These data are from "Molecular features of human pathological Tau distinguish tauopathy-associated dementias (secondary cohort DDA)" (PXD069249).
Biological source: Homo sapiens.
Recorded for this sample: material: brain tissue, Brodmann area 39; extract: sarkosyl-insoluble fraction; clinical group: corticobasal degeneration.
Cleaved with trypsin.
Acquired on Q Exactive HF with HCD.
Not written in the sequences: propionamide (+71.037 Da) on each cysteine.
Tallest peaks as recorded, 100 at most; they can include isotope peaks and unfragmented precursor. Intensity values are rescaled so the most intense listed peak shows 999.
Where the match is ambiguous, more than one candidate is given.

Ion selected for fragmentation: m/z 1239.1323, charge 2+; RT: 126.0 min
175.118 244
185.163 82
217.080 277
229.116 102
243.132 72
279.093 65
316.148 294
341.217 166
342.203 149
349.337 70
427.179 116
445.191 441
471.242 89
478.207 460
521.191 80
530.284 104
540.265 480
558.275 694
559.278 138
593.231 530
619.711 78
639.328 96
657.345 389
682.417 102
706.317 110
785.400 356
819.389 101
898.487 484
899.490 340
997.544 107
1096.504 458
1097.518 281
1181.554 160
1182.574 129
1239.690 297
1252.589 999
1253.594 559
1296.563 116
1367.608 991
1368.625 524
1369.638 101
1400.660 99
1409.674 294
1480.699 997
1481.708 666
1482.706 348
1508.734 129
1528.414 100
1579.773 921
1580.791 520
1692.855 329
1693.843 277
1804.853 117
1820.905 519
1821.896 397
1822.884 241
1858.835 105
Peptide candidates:
1. SEVELVQLVIDGVNYLIDCER (near certain)
Chemical formula: C108H177N27O37S
Precursor error: -0.8 ppm
Explained intensity: 77%
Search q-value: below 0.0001
Source protein: Creatine kinase U-type, mitochondrial (CKMT1A, P12532)
Taxon: Homo sapiens
Neutral mass: 2476.250 Da
Residues the ladder does not order: S1-E2, G12-V13, N14-Y15, C19-E20
Labelled peaks: 175.118 [y1 +R] | 478.207 [y3 +CE] | 593.231 [y4 +D] | 706.317 [y5 +I] | 819.389 [y6 +L] | 1096.504 [y8 +NY] | 1252.589 [y10 +GV] | 1367.608 [y11 +D] | 1480.699 [y12 +I] | 1579.773 [y13 +V] | 1692.855 [y14 +L] | 1820.905 [y15 +Q] | 217.080 [b2 +SE] | 316.148 [b3 +V] | 445.191 [b4 +E] | 558.275 [b5 +L] | 657.345 [b6 +V] | 785.400 [b7 +Q] | 898.487 [b8 +L] | 997.544 [b9 +V] | 427.179 [b4-18] | 540.265 [b5-18] | 639.328 [b6-18] | 229.116 [int. EV] | 243.132 [int. EL] | 341.217 [int. LVQ] | 342.203 [int. VEL] | 471.242 [int. EVEL] | 559.278 [b5 iso1] | 899.490 [b8 iso1] | 1253.594 [y10 iso1] | 1481.708 [y12 iso1] | 1482.706 [y12 iso2] | 1821.896 [y15 iso1]